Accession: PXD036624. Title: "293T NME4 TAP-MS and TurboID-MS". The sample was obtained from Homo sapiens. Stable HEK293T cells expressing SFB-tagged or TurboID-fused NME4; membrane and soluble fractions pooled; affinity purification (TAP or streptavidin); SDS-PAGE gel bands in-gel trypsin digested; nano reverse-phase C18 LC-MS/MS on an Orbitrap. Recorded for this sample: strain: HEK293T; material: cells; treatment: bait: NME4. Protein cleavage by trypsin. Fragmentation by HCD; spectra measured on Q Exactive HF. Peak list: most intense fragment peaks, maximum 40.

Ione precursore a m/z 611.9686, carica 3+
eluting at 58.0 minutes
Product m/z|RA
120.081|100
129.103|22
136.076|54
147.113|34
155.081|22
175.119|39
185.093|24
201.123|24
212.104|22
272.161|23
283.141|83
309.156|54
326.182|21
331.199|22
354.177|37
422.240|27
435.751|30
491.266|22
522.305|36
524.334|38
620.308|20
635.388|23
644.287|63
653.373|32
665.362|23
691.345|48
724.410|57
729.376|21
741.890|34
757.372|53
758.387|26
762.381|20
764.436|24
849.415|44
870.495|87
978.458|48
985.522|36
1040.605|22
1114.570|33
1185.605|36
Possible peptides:
1. MGFPPNIVESAAENMVK, probability 0.99
Modified residues: none
Elemental formula: C80H128N20O25S2
Theoretical neutral mass: 1832.8801 Da
Precursor error: +2.1 ppm
Bonds covered: 9 of 16
Protein's organism: Homo sapiens
Annotated peaks: 120.081 is immonium F; 129.103 is y1-H2O; 147.113 is y1; 309.156 is int PPN; 422.240 is int PPNI; 491.266 is y4; 620.308 is y5; 644.287 is b6; 691.345 is y6; 729.376 is a7; 757.372 is b7; 762.381 is y7; 849.415 is y8; 978.458 is y9